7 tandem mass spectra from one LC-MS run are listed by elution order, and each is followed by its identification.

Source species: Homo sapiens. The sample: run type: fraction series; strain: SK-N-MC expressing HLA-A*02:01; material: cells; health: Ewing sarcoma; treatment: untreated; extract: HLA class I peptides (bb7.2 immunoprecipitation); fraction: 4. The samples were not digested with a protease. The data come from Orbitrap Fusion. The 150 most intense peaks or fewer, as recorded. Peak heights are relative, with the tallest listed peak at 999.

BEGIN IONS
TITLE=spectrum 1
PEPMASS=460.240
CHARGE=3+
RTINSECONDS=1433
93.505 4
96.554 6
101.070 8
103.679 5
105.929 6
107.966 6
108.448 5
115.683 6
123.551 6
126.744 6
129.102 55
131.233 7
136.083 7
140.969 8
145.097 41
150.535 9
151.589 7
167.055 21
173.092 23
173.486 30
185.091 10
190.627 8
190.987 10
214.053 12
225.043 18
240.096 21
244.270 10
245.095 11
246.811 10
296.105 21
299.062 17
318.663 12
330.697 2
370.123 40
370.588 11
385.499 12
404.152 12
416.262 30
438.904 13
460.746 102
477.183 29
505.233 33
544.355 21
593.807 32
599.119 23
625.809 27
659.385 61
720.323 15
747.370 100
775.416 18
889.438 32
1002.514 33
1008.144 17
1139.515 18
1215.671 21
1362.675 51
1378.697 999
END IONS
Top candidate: KTM(+15.99)LDDDKRQL
Estimated probability: 0.90
PTMs: oxidation on M3
Molecular formula: C56H99N17O21S
Calculated mass: 1377.6922 Da
Intensity explained: 58%
Order not shown by the fragments: T2-M3, R9-L11
Identified fragments: 416.262 (y3) | 544.355 (y4) | 659.385 (y5) | 889.438 (y7) | 1002.514 (y8) | 625.809 (y10++) | 720.323 (b6) | 593.807 (y10-CH4SO++) | 438.904 (parent-CH4SO+++) | 1378.697 (parent) | 101.070 (imm. Q)

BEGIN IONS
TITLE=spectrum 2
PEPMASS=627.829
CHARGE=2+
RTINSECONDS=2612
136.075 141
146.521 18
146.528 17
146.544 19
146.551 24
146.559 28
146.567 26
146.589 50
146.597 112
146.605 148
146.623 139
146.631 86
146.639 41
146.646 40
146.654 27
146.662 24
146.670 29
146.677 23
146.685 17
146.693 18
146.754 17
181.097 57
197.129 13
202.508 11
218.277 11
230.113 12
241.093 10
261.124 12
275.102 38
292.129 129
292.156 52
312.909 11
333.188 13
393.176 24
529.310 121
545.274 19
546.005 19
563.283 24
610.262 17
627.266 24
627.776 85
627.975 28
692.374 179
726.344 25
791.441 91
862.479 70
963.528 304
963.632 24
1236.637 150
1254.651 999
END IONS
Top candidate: YQTAVYPVRSA
Estimated probability: 0.99
PTMs: none
Molecular formula: C57H87N15O17
Calculated mass: 1253.6404 Da
Intensity explained: 60%
Order not shown by the fragments: Y1-Q2, P7-V8, R9-A11
Identified fragments: 333.188 (y3) | 529.310 (y5) | 692.374 (y6) | 791.441 (y7) | 862.479 (y8) | 963.528 (y9) | 292.129 (b2) | 393.176 (b3) | 563.283 (b5) | 726.344 (b6) | 275.102 (b2-NH3) | 545.274 (b5-H2O) | 1254.651 (parent) | 136.075 (imm. Y)

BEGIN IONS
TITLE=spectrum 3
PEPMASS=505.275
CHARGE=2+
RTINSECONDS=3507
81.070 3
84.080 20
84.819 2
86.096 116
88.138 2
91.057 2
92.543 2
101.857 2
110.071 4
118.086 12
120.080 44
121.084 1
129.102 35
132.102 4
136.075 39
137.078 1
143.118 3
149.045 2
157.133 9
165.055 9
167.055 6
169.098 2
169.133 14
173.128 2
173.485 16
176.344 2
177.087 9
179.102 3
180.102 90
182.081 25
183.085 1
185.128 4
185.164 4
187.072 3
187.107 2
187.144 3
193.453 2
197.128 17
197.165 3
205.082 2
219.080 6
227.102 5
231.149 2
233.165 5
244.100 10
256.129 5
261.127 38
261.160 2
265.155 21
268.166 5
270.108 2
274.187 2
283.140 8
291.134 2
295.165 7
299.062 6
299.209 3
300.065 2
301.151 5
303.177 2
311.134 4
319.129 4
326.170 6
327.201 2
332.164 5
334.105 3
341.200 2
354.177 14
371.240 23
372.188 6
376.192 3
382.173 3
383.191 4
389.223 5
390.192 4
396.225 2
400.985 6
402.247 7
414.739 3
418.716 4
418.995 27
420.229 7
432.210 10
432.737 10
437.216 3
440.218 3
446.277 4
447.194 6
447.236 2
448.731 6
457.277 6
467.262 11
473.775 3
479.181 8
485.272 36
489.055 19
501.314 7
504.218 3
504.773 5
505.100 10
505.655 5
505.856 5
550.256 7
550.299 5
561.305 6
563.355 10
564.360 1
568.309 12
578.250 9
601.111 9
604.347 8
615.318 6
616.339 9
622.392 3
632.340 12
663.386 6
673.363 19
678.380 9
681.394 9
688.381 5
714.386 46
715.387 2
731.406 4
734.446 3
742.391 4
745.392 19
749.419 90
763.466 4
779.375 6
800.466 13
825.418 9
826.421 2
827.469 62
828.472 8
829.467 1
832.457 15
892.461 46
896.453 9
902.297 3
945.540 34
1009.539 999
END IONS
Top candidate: LM(+15.99)ADGKIFV
Estimated probability: 0.99
PTMs: oxidation on M2
Molecular formula: C46H76N10O13S
Calculated mass: 1008.5314 Da
Intensity explained: 61%
Order not shown by the fragments: G5-I7
Identified fragments: 118.086 (y1) | 265.155 (y2) | 563.355 (y5) | 678.380 (y6) | 749.419 (y7) | 896.453 (y8) | 448.731 (y8++) | 261.127 (b2) | 332.164 (b3) | 447.194 (b4) | 745.392 (b7) | 892.461 (b8) | 731.406 (y7-H2O) | 832.457 (y8-CH4SO) | 440.218 (y8-NH3++) | 197.128 (b2-CH4SO) | 268.166 (b3-CH4SO) | 383.191 (b4-CH4SO) | 568.309 (b6-CH4SO) | 681.394 (b7-CH4SO) | 1009.539 (parent) | 84.080 (imm. K-NH3) | 86.096 (imm. L/I) | 120.080 (imm. F) | 121.084 (imm. F isotope) | 564.360 (y5 isotope)

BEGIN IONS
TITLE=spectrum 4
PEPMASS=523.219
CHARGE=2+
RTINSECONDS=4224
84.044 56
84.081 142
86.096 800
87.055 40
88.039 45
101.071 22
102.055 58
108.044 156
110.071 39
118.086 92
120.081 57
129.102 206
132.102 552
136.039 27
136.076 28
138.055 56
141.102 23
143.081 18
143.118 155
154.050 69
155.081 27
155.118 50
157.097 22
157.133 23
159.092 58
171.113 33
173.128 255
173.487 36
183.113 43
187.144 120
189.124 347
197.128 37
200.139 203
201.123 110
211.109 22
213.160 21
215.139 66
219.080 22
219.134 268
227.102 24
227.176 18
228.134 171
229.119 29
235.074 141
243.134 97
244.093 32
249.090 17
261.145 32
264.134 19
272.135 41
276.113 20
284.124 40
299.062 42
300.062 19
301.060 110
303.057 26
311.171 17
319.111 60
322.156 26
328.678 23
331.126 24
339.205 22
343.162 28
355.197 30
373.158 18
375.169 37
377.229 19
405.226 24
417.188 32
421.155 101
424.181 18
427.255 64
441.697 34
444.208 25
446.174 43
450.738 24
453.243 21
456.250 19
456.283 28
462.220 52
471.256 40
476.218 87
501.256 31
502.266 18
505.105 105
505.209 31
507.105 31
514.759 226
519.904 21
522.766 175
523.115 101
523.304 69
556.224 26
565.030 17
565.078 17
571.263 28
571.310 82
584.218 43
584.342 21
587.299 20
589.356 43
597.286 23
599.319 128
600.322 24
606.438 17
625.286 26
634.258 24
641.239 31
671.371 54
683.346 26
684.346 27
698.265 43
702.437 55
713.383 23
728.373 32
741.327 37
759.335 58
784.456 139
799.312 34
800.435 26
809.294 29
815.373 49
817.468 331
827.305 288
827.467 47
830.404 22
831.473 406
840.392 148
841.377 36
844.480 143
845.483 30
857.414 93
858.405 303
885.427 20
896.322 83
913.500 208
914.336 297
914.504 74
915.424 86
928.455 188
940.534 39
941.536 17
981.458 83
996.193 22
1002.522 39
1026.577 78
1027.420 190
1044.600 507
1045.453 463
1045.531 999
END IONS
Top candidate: SM(+15.99)WYGGESL
Estimated probability: 0.99
PTMs: oxidation on M2
Molecular formula: C46H64N10O16S
Calculated mass: 1044.4222 Da
Intensity explained: 24%
Order not shown by the fragments: S1-M2
Identified fragments: 132.102 (y1) | 219.134 (y2) | 462.220 (y5) | 625.286 (y6) | 235.074 (b2) | 421.155 (b3) | 584.218 (b4) | 641.239 (b5) | 698.265 (b6) | 827.305 (b7) | 914.336 (b8) | 201.123 (y2-H2O) | 444.208 (y5-H2O) | 809.294 (b7-H2O) | 896.322 (b8-H2O) | 556.224 (a4) | 799.312 (a7) | 244.093 (internal GGE) | 331.126 (internal GGES) | 84.044 (imm. E-H2O) | 86.096 (imm. L/I) | 102.055 (imm. E) | 136.076 (imm. Y) | 159.092 (imm. W)
Probably mixed in: NLM(+15.99)TPEGVGL [z=2] - 189.124 (y2) | 228.134 (b2) | 375.169 (b3) | 476.218 (b4) | 571.310 (y6) | 759.335 (b7) | 858.405 (b8) | 915.424 (b9)

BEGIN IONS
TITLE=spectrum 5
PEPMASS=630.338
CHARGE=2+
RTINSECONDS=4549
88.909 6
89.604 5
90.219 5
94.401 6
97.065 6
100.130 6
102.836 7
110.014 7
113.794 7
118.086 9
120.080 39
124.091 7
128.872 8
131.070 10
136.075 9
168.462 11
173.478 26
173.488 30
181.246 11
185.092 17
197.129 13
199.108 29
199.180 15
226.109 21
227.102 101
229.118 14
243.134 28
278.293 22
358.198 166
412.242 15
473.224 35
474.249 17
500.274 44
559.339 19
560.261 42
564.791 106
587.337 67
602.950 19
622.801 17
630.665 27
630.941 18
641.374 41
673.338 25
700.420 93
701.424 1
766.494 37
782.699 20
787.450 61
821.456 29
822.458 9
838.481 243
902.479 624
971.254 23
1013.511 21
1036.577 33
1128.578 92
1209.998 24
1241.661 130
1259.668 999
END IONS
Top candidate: RLM(+15.99)GLLSDPEL
Estimated probability: 0.99
PTMs: oxidation on M3
Molecular formula: C54H94N14O18S
Calculated mass: 1258.6591 Da
Intensity explained: 78%
Order not shown by the fragments: R1-G4
Identified fragments: 358.198 (y3) | 473.224 (y4) | 560.261 (y5) | 673.338 (y6) | 474.249 (b4) | 587.337 (b5) | 700.420 (b6) | 787.450 (b7) | 902.479 (b8) | 500.274 (b9++) | 1128.578 (b10) | 564.791 (b10++) | 243.134 (y2-H2O) | 838.481 (b8-CH4SO) | 559.339 (a5) | 1259.668 (parent) | 199.108 (internal PE-CO) | 227.102 (internal PE) | 701.424 (b6 isotope)

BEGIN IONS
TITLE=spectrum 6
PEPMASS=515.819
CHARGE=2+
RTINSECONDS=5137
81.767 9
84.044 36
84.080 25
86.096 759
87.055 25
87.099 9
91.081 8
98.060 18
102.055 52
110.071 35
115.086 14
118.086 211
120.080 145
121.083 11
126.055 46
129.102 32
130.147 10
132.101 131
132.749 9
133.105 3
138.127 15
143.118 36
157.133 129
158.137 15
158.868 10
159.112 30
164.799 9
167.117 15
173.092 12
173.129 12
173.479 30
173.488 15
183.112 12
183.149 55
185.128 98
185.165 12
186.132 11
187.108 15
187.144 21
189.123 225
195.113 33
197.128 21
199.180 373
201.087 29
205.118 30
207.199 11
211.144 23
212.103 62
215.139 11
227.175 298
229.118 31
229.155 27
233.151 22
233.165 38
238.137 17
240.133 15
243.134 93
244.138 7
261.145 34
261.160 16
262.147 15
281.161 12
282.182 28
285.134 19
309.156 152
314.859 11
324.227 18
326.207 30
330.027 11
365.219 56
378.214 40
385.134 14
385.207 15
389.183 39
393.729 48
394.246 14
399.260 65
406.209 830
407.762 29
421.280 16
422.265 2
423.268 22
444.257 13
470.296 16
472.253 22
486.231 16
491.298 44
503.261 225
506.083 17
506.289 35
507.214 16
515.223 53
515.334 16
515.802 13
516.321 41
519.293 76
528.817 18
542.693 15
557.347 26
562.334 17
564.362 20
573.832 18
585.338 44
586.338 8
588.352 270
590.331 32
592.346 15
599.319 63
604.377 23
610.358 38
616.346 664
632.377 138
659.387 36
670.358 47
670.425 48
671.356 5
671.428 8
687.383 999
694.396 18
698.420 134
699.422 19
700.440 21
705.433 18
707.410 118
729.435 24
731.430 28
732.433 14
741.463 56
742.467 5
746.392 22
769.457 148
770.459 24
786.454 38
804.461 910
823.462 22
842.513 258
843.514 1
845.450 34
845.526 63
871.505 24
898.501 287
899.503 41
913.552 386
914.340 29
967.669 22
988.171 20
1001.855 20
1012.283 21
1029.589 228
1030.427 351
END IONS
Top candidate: IIPPPNPLAV
Estimated probability: 0.99
PTMs: none
Molecular formula: C50H83N11O12
Calculated mass: 1029.6223 Da
Intensity explained: 51%
Order not shown by the fragments: P5-N6
Identified fragments: 118.086 (y1) | 189.123 (y2) | 399.260 (y4) | 610.358 (y6) | 707.410 (y7) | 804.461 (y8) | 227.175 (b2) | 324.227 (b3) | 421.280 (b4) | 632.377 (b6) | 729.435 (b7) | 842.513 (b8) | 913.552 (b9) | 199.180 (a2) | 282.182 (internal PLA) | 309.156 (internal PPN) | 406.209 (internal PPPN) | 503.261 (internal PPPNP) | 519.293 (internal PPNPL) | 590.331 (internal PPNPLA) | 616.346 (internal PPPNPL) | 86.096 (imm. L/I) | 87.055 (imm. N) | 87.099 (imm. L/I isotope) | 843.514 (b8 isotope)

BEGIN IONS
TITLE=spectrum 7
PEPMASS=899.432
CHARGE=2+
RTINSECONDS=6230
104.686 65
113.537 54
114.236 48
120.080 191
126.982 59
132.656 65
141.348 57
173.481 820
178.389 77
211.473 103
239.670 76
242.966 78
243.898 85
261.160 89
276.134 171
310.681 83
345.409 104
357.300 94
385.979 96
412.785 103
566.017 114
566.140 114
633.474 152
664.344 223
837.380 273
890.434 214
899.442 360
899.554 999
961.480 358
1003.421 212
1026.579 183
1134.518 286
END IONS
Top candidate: FIFQQPEAPM(+15.99)EGFQL
Estimated probability: 0.90
PTMs: oxidation on M10
Molecular formula: C84H120N18O24S
Calculated mass: 1796.8444 Da
Intensity explained: 27%
Order not shown by the fragments: F1-I2, F3-Q5, P6-E7, P9-L15
Identified fragments: 837.380 (y7) | 1134.518 (y10) | 261.160 (b2) | 664.344 (b5) | 890.434 (b7) | 961.480 (b8) | 120.080 (imm. F)